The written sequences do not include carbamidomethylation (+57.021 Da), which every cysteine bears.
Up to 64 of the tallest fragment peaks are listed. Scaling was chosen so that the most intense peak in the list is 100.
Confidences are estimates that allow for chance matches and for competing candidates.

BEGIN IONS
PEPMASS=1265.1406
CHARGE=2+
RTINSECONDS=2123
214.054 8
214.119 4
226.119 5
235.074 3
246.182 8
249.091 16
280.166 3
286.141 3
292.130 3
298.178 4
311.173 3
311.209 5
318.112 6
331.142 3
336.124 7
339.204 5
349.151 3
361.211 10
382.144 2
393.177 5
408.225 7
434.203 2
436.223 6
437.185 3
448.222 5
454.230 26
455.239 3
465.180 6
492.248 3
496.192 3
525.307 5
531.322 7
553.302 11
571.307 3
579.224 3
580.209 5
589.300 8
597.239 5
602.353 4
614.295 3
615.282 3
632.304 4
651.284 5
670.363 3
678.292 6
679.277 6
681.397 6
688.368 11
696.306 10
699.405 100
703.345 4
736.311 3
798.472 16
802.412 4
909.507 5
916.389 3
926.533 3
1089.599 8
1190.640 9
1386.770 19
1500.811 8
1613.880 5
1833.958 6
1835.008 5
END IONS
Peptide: TM(+15.99)SFNVGYINPVTYQVPAGIDVK
How sure: almost certain
Modifications: oxidation on M2
Error: +1.8 ppm
Explained intensity: 83%
Bonds covered: 15 of 22
Source protein: Large ribosomal subunit protein uL6 (rplF, A0A0K2G9V7)
Position in protein: 102-124
Order not fixed by the main ion series: T1-M2, F4-N5, G7-Y8, P11-V12, A18-I20, V22-K23
Fragment ions:
y2: 246.182
y3: 361.211
y6: 602.353
y7: 699.405
y8: 798.472
y9: 926.533
y10: 1089.599
y11: 1190.640
y13: 1386.770
y14: 1500.811
y15: 1613.880
b2: 249.091
b3: 336.124
b5: 597.239
b6: 696.306
b8: 916.389
y7-18: 681.397
y9-17: 909.507
b3-18: 318.112
b4-18: 465.180
b5-18: 579.224
b5-17: 580.209
b6-64: 632.304
b6-18: 678.292
b6-17: 679.277
int(NV): 214.119
int(PAG): 226.119
int(M(+15.99)S): 235.074
int(PVT-18): 280.166
int(GID): 286.141
int(YQ): 292.130
int(PVT): 298.178
int(NPV): 311.173
int(SFN-18): 331.142
int(PAGI): 339.204
int(SFN): 349.151
int(M(+15.99)SF): 382.144
int(TYQ): 393.177
int(NVGY): 434.203
int(SFNV): 448.222
int(PAGID): 454.230
int(VTYQ): 492.248
int(M(+15.99)SFN): 496.192
int(PAGIDV): 553.302
int(PVTYQ): 589.300
int(PVTYQV): 688.368

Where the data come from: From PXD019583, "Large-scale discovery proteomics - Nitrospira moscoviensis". In terms of species, the sample is from Nitrospira moscoviensis. Recorded for this sample: strain: M-1; genome: NZ_CP011801.1; material: cells; medium: NOB mineral salts medium with nitrite; setting: membrane bioreactor, steady state; extract: membrane protein fraction (DDM solubilised). Protein digestion was performed with trypsin. Acquisition was done on Q Exactive.